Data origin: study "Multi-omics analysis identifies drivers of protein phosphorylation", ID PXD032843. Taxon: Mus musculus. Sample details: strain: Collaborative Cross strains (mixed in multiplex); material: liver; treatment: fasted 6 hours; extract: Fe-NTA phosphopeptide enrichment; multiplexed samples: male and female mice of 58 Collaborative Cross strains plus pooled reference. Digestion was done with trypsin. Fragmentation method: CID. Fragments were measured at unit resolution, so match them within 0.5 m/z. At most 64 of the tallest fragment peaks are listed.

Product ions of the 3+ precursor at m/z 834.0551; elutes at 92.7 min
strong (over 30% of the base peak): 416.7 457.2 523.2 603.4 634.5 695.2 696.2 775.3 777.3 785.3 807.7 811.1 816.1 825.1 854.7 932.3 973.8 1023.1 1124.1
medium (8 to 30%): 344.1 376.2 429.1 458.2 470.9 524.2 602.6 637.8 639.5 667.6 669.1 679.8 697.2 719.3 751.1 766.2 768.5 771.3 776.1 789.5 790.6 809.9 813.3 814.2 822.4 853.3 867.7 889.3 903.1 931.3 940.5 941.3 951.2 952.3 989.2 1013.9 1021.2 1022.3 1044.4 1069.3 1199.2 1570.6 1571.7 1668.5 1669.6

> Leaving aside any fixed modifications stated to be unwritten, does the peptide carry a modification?
Yes, the following: a TMT 6/10/11-plex tag on the N-terminus, phosphorylation on S5, carbamidomethylation on C10 and a TMT 6/10/11-plex tag on K17.

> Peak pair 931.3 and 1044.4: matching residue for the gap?
The residue mass of leucine or isoleucine (L/I) is 113.1, which matches the gap of 113.1.

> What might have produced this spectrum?
[TMT6plex]-NLPDS[Phospho]DSEEC[Carbamidomethyl]LVHGDFK[TMT6plex] [very likely, 90%] / [TMT6plex]-NLPDSDS[Phospho]EEC[Carbamidomethyl]LVHGDFK[TMT6plex] [long shot, 10%]

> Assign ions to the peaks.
[(376.2, "y(1)"), (523.2, "y(2)"), (695.2, "y(4)"), (416.7, "y(5)++"), (931.3, "y(6)"), (1044.4, "y(7)"), (602.6, "y(8)++"), (667.6, "y(9)++"), (775.3, "y(11)++"), (973.8, "y(14)++"), (344.1, "b(1)"), (457.2, "b(2)"), (669.1, "b(4)"), (951.2, "b(6)"), (785.3, "b(11)++"), (1668.5, "b(12)"), (903.1, "b(13)++"), (932.3, "b(14)++"), (989.2, "b(15)++"), (853.3, "b(6)-H3PO4"), (679.8, "b(10)-H3PO4++"), (1570.6, "b(12)-H3PO4"), (854.7, "b(13)-H3PO4++"), (940.5, "b(15)-H3PO4++"), (429.1, "a(2)"), (458.2, "b(2) 13C"), (524.2, "y(2) 13C"), (696.2, "y(4) 13C"), (1571.7, "b(12)-H3PO4 13C"), (1669.6, "b(12) 13C")]

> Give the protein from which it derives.
Acyl-CoA dehydrogenase family member 11 (Acad11, Q80XL6), residues 206 to 222.

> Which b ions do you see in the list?
b1, b2, b4, b6, b11, b12, b13, b14 and b15.

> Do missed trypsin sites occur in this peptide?
None were missed.